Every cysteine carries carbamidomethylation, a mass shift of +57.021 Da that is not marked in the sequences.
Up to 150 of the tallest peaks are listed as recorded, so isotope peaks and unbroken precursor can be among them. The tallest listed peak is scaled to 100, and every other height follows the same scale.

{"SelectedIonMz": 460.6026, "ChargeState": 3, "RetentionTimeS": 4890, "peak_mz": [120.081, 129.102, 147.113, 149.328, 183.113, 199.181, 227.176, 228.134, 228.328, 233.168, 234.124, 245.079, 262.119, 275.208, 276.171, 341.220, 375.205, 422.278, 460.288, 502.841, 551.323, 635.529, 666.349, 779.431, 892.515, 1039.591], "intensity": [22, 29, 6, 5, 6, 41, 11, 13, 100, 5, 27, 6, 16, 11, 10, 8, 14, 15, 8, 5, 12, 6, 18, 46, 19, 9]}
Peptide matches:
- IINFIIDEFKK 0.99
Molecular formula: C67H106N14O17 | Calculated monoisotopic mass: 1378.7860 Da | Precursor error: -0.0 ppm | Source protein: Chaperone protein DnaK (dnaK, A0AAX2J2T9) | Location: 236-246 | Precursor neutral mass: 1378.786 Da
What each peak is:
147.113 → y1+
275.208 → y2+
422.278 → y3+
551.323 → y4+
666.349 → y5+
779.431 → y6+
892.515 → y7+
1039.591 → y8+
227.176 → b2+
341.220 → b3+
129.102 → y1-H2O+
199.181 → a2+
228.134 → int. IN
234.124 → int. NF-CO
245.079 → int. DE
262.119 → int. NF
276.171 → int. FK
375.205 → int. INF
120.081 → imm(F)

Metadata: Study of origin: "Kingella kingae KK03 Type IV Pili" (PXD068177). Sampled organism(s): Kingella kingae PYKK081. Experimental condition: strain: KK03; genotype: wild type; material: purified type IV pili; medium: chocolate agar. Digestion enzyme: trypsin. These spectra were measured on Orbitrap Exploris 480.